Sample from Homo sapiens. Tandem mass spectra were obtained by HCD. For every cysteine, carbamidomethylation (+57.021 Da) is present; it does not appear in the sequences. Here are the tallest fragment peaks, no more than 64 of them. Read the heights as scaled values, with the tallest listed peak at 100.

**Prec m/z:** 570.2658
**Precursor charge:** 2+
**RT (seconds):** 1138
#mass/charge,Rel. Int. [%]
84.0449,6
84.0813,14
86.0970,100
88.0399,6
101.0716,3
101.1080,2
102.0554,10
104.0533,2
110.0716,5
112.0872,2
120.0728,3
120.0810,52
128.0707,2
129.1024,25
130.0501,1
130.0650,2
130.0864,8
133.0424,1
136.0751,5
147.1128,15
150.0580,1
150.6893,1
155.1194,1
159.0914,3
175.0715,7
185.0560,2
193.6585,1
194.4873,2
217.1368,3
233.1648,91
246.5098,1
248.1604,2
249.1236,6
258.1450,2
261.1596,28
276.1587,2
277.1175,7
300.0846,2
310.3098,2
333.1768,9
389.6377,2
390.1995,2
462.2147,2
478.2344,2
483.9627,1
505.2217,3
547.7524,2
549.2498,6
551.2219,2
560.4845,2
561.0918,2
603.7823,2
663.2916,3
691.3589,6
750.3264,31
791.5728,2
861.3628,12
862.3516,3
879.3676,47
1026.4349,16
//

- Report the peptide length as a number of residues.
  Length: 10 residues.

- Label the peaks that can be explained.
  y1 +K 147.1128, y2 +E 276.1587, y3 +G 333.1768, y4 +E 462.2147, y5 +S 549.2498, y6 +N 663.2916, y7 +S 750.3264, y8 +E 879.3676, y9 +F 1026.4349, b2 +IF 261.1596, b3 +E 390.1995, y1-H2O 129.1024, y1-NH3 130.0864, y2-H2O 258.1450, y8-H2O 861.3628, a2 233.1648, int(FE-CO) 249.1236, int(FE) 277.1175, imm E-H2O 84.0449, imm K-NH3 84.0813, imm L/I 86.0970, imm K 101.1080, imm E 102.0554, imm F 120.0810

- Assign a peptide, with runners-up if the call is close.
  {"IFESNSEGEK": "99%"}